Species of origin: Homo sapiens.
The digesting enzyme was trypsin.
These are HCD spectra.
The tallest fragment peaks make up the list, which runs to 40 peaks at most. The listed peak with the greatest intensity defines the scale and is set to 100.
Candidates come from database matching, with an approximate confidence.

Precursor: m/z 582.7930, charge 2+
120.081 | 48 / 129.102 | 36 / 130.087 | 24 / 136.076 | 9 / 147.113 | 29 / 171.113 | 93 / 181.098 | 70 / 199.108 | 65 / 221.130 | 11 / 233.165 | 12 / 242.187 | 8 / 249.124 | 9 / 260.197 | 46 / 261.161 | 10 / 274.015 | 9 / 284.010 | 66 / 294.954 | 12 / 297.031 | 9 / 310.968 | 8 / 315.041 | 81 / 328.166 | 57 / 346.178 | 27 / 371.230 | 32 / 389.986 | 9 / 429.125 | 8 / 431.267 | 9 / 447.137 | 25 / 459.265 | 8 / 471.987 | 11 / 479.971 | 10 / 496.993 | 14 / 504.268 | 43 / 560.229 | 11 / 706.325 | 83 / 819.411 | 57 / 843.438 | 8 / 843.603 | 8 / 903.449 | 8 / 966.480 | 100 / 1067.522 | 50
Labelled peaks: y1 (147.113), y2 (260.197), y4 (504.268), y6 (706.325), y7 (819.411), y8 (966.480), y9 (1067.522), b2 (199.108), b3 (346.178), b4 (459.265), y1-H2O (129.102), y1-NH3 (130.087), y2-H2O (242.187), y3-H2O (371.230), b2-H2O (181.098), b3-H2O (328.166), a2 (171.113), a4 (431.267), internal TF-CO (221.130), internal FL-CO (233.165), internal TF (249.124), internal FL (261.161), internal SDDE (447.137), immonium F (120.081)
Putative IDs:
1. PTFLSDDELK, 99%
Modifications: none
Chemical formula: C52H81N11O19
Calculated mass: 1163.5710 Da
Intensity explained: 77%
Protein match: Basic helix-loop-helix ARNT-like protein 1 (BMAL1, O00327)
Residues whose order the peaks leave open: S5-D6, D7-E8